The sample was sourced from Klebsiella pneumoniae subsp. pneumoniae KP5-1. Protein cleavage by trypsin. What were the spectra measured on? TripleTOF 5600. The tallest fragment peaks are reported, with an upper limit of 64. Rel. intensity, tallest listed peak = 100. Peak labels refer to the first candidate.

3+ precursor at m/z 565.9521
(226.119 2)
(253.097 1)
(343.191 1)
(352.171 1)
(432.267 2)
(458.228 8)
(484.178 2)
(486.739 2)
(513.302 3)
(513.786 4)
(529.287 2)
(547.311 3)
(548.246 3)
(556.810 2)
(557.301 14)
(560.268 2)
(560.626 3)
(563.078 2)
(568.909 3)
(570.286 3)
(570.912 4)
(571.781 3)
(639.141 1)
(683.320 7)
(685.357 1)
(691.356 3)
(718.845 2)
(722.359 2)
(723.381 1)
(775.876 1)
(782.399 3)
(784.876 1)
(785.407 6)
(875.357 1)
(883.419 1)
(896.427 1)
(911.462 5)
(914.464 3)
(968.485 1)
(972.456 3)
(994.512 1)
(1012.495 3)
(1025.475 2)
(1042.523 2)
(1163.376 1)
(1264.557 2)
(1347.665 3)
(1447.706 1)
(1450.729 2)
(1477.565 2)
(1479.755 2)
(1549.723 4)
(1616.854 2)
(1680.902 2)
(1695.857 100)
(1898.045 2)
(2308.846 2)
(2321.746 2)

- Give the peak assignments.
    432.267 y4
  458.228 b4
  529.287 y5-H2O
  547.311 y5
  557.301 b5
  560.268 p-NH3^3+
  570.286 y10^2+
  683.320 b12^2+
  782.399 b7
  785.407 y7
  896.427 y8-H2O
  911.462 b8
  914.464 y8
  994.512 b9-H2O
  1012.495 b9
  1025.475 y9-NH3
  1042.523 y9
  1264.557 b11
  1347.665 b12-H2O
  1549.723 b14
  1695.857 p

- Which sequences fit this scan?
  {"SRVDVPQETHDTLAK": "90%"}